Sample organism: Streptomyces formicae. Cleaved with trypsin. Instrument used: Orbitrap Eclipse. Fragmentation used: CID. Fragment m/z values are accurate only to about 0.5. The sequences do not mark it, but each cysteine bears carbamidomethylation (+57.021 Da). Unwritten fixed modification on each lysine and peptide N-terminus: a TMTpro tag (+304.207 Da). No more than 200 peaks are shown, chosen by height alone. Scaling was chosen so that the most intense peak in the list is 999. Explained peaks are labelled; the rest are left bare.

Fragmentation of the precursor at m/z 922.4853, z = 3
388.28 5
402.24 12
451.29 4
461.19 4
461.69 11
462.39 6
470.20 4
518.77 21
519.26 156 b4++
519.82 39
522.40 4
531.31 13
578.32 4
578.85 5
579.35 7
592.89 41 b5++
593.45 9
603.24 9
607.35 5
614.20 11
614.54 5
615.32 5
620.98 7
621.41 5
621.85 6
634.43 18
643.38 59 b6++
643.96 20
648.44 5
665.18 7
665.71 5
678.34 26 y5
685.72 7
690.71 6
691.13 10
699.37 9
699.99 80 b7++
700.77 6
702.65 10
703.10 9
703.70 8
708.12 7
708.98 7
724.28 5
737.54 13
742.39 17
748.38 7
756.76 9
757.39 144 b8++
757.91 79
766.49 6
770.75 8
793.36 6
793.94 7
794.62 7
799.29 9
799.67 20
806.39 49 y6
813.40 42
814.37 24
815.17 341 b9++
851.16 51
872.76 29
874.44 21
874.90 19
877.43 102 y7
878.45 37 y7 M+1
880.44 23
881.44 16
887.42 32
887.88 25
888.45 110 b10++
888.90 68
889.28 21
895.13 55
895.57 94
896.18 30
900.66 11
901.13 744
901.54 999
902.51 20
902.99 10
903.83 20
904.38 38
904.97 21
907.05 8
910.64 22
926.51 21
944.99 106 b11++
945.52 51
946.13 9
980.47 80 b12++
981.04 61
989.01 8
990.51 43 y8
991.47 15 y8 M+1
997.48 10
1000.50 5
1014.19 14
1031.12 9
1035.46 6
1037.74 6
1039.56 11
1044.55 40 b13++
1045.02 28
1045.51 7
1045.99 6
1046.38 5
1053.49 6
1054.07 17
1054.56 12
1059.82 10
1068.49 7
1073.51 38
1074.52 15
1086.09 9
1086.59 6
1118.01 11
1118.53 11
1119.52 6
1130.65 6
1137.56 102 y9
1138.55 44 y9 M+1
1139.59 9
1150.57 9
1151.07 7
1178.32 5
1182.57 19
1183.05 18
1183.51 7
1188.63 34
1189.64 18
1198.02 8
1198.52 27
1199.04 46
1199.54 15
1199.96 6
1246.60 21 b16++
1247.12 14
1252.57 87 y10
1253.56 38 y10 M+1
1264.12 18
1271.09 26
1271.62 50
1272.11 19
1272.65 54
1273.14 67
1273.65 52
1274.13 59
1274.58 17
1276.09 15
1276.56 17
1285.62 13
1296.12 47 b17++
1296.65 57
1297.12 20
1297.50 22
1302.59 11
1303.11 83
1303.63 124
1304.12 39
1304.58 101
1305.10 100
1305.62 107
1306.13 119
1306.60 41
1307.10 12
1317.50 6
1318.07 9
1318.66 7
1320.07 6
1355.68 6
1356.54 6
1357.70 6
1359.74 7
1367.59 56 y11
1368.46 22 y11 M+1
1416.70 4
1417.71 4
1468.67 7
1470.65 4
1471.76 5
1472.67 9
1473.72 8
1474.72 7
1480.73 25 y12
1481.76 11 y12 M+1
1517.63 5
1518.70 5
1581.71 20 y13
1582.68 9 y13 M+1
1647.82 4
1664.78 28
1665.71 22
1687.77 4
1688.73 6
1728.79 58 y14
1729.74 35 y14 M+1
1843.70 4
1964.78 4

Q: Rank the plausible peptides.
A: KGQDFTLDDFLAQM[Oxidation]EQVR
Match probability: 0.99

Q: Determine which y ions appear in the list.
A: y5, y6, y7, y8, y9, y10, y11, y12, y13 and y14.

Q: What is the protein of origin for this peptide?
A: Signal recognition particle protein (ffh, A0A291QGU9), residues 329 to 346.